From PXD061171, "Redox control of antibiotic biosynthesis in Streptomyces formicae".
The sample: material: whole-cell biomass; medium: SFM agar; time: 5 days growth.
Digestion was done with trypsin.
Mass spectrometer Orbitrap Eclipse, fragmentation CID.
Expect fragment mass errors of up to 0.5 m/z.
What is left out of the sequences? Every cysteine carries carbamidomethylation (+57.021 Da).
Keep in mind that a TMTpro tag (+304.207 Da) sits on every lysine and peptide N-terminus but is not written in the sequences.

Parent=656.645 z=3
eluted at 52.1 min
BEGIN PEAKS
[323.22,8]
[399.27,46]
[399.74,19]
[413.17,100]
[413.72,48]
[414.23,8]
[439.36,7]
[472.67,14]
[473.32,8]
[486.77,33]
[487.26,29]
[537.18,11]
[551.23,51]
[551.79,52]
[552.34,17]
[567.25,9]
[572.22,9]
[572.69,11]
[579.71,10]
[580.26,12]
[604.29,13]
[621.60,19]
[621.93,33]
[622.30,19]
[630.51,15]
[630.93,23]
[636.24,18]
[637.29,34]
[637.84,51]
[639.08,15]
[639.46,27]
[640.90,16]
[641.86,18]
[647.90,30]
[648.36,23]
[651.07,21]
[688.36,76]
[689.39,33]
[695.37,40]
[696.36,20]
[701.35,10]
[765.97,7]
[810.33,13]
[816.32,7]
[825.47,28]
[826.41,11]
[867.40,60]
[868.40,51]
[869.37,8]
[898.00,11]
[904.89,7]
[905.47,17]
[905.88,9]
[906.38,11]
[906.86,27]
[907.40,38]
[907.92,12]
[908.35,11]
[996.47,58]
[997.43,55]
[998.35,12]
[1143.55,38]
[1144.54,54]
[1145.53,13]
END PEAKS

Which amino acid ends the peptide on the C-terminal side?
Arginine (R)

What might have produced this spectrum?
YYGHFEGDQQTYR [high]

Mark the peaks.
y3: 439.36
y4: 567.25
y5: 695.37
y6: 810.33
y7: 867.40
y8: 996.47
y9: 1143.55
y9++: 572.22
y10++: 640.90
b3: 688.36
b4: 825.47
b4++: 413.17
b5++: 486.77
b6++: 551.23
b7++: 580.26
b8++: 637.29
b9++: 701.35
b11++: 816.32
b3 isotope: 689.39
y5 isotope: 696.36
b4 isotope: 826.41

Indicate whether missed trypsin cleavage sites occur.
Zero missed sites.

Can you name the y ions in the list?
y3, y4, y5, y6, y7, y8, y9 and y10.

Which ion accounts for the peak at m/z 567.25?
The annotation at m/z 567.25 is y4, which stands for the last 4 residues (QTYR), charge 1+.